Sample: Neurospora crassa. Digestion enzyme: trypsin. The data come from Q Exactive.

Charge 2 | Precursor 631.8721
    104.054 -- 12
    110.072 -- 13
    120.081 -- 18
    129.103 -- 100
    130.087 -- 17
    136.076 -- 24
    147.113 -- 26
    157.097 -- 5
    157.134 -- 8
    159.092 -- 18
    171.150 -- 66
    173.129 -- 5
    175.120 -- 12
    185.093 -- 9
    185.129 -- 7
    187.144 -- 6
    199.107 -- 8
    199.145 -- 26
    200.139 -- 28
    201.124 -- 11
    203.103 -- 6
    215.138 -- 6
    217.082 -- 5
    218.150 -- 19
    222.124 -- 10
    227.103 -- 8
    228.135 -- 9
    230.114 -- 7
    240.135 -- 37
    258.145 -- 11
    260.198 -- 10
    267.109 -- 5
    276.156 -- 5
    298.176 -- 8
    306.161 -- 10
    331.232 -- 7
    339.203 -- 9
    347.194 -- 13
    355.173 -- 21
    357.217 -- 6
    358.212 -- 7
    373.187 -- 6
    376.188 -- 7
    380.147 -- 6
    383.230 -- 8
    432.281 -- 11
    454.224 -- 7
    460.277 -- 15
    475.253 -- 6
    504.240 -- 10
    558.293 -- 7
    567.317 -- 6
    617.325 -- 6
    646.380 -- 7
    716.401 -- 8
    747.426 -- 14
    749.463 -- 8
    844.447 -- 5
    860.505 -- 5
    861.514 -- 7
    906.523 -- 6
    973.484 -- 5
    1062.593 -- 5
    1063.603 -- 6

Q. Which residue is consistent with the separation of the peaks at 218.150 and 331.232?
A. The residue matching the gap of 113.082 is leucine or isoleucine (L/I), residue mass 113.084.

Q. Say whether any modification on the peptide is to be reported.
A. Nope.

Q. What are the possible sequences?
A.
#1 EKVDLFVTIAK (very strong)

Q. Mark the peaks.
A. 120.081 [Imm-F] | 129.103 [y1-H2O] | 130.087 [y1-NH3] | 147.113 [y1] | 200.139 [y2-H2O] | 201.124 [y2-NH3] | 218.150 [y2] | 240.135 [b2-H2O] | 258.145 [b2] | 331.232 [y3] | 339.203 [b3-H2O] | 357.217 [b3] | 376.188 [int. DLF] | 432.281 [y4] | 454.224 [b4-H2O] | 475.253 [int. VDLF] | 567.317 [b5-H2O] | 906.523 [y8]

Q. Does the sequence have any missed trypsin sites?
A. Missed sites: 1, after K2.